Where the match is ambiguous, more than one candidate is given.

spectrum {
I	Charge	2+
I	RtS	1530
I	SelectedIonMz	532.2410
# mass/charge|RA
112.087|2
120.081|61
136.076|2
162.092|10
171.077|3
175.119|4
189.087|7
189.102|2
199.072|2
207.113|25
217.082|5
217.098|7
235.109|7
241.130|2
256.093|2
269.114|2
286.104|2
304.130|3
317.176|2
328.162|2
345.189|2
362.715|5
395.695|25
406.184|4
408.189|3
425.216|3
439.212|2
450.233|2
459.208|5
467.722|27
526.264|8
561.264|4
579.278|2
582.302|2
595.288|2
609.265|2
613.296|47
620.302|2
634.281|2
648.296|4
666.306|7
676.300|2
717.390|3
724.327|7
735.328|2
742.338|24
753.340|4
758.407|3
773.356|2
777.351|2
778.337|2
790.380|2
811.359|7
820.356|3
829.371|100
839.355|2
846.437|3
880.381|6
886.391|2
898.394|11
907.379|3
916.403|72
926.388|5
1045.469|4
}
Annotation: 269.114 y2, 425.216 y3, 526.264 y4, 613.296 y5, 742.338 y6, 829.371 y7, 916.403 y8, 235.109 b2, 408.189 y3-NH3, 595.288 y5-H2O, 724.327 y6-H2O, 811.359 y7-H2O, 406.184 y7-H2O(2+), 898.394 y8-H2O, 217.098 b2-H2O, 304.130 b3-H2O, 777.351 b7-H2O, 778.337 b7-NH3, 207.113 a2, 171.077 ST-H2O internal, 189.087 ST internal, 199.072 SE-H2O internal, 217.082 SE internal, 345.189 STR internal, 112.087 imm. R-NH3, 120.081 imm. F, 136.076 imm. Y
Candidate: FSSESTRSY
Confidence: 0.99
Other candidates: none
Chemical formula: C45H66N12O18; Precursor error: +5.3 ppm; Share of listed intensity explained: 72%; Backbone bonds with an ion: 7 of 8; Species: Homo sapiens; Measured neutral mass: 1062.467 Da

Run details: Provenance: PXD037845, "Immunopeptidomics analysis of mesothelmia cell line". The sample is from Homo sapiens. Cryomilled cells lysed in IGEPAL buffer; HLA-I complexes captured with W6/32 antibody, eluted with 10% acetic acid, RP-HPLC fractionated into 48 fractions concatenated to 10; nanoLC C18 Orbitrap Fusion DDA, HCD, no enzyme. No digest: the peptides were measured without adding a protease. Instrument of acquisition: Orbitrap Fusion.